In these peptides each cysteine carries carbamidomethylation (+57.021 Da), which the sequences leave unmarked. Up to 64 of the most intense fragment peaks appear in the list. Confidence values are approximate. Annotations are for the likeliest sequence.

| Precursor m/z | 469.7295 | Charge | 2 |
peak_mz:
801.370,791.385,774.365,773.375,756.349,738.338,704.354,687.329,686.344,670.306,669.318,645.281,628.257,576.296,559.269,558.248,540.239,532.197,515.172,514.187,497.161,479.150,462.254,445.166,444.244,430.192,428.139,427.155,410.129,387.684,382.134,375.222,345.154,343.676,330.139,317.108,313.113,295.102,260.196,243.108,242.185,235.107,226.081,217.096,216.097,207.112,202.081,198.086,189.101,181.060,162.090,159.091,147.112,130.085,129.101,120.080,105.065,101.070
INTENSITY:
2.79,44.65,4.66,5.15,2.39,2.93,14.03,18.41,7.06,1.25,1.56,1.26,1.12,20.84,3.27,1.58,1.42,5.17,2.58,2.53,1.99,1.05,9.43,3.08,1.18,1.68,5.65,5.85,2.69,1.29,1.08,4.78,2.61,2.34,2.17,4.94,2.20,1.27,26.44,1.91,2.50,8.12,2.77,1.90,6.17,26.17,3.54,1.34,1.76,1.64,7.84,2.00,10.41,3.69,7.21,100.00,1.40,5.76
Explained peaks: 147.112 -> y1 +K, 260.196 -> y2 +L, 375.222 -> y3 +D, 462.254 -> y4 +S, 576.296 -> y5 +N, 704.354 -> y6 +Q, 791.385 -> y7 +S, 235.107 -> b2 +FS, 129.101 -> y1-H2O, 130.085 -> y1-NH3, 242.185 -> y2-H2O, 444.244 -> y4-H2O, 559.269 -> y5-NH3, 686.344 -> y6-H2O, 687.329 -> y6-NH3, 343.676 -> y6-H2O²⁺, 773.375 -> y7-H2O, 774.365 -> y7-NH3, 387.684 -> y7-NH3²⁺, 217.096 -> b2-H2O, 345.154 -> b3-H2O, 207.112 -> a2, 198.086 -> internal SQ-H2O, 202.081 -> internal NS, 216.097 -> internal SQ, 243.108 -> internal QN, 317.108 -> internal NSD, 330.139 -> internal SQN, 430.192 -> internal NSDL, 445.166 -> internal QNSD, 101.070 -> immonium Q, 120.080 -> immonium F
Top candidate: FSQNSDLK, probability 99%
Formula: C40H63N11O15
Calculated mass: 937.4505 Da
Cleavages seen: 7 of 7
Protein match: NADAR domain-containing protein (Fjoh_0750, A5FLX8)
Neutral mass: 937.444 Da
Stretches of unproven order: none

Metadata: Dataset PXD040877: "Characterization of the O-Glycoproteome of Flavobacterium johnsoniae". Sampled organism(s): Flavobacterium johnsoniae UW101. Experimental condition: strain: UW101; material: soluble fraction; extract: SDS-PAGE gel bands, trypsin digest. Peptides were produced with trypsin as the protease. Mass spectrometer used: Orbitrap Fusion Lumos.